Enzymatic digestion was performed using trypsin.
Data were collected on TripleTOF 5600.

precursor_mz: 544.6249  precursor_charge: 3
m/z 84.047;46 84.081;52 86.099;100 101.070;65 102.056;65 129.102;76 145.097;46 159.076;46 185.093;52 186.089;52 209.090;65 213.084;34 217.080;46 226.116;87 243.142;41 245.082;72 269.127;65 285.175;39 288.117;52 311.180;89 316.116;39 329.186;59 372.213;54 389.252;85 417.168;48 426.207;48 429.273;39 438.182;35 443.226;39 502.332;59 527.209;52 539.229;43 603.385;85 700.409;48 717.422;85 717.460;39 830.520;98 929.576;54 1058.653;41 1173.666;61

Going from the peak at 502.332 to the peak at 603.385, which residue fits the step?
A residue mass of 101.048, that of threonine (T), matches the observed gap of 101.053.

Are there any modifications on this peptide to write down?
Modifications to report: none.

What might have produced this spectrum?
TGQTADEVLNTLNKK
Estimated confidence: 0.99
Other candidates: nothing close

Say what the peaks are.
84.081 -> imm(K-NH3), 86.099 -> imm(L/I), 101.070 -> imm(Q), 102.056 -> imm(E), 129.102 -> y(1)-H2O+, 159.076 -> b(2)+, 269.127 -> b(3)-H2O+, 288.117 -> internal-TAD, 316.116 -> internal-ADE, 389.252 -> y(3)+, 443.226 -> internal-NTLN, 502.332 -> y(4)+, 603.385 -> y(5)+, 700.409 -> y(6)-NH3+, 717.422 -> y(6)+, 830.520 -> y(7)+, 929.576 -> y(8)+, 1173.666 -> y(10)+